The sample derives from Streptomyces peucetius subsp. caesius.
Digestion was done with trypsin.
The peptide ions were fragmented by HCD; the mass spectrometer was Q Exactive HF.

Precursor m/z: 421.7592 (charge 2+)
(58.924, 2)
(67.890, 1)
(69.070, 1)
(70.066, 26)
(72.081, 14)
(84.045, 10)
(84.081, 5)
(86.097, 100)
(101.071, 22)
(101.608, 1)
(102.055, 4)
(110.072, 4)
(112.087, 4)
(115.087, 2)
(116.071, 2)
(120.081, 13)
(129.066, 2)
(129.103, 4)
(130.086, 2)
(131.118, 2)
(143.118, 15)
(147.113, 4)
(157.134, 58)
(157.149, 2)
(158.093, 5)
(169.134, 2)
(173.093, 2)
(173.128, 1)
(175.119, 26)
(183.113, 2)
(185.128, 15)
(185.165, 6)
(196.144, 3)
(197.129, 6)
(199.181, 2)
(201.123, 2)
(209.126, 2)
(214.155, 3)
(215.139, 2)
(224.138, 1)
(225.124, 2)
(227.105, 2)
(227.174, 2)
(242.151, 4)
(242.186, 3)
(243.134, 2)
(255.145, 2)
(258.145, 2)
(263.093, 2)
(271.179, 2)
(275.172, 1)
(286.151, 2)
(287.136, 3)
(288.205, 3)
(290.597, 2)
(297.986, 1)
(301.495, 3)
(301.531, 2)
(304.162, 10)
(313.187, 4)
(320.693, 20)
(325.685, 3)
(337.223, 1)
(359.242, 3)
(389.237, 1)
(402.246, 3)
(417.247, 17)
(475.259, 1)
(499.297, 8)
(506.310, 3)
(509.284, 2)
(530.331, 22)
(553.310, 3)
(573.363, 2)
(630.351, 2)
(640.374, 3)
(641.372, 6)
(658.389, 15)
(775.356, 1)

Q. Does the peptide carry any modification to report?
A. No.

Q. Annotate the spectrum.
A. E-H2O immonium 84.05 | L/I immonium 86.10 | Q immonium 101.07 | E immonium 102.06 | R-NH3 immonium 112.09 | a2 157.13 | y1-NH3 158.09 | y1 175.12 | b2 185.13 | LL-CO internal 199.18 | LQ-CO internal 214.16 | LE-CO internal 215.14 | LE-H2O internal 225.12 | LL internal 227.17 | LQ internal 242.15 | LE internal 243.13 | y2-H2O 286.15 | y2-NH3 287.14 | y2 304.16 | b3 313.19 | y5-H2O++ 320.69 | y3 417.25 | y4 530.33 | y5-H2O 640.37 | y5 658.39

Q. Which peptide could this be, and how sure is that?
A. ALQLLER
P(correct): 95%
Other contenders: n/a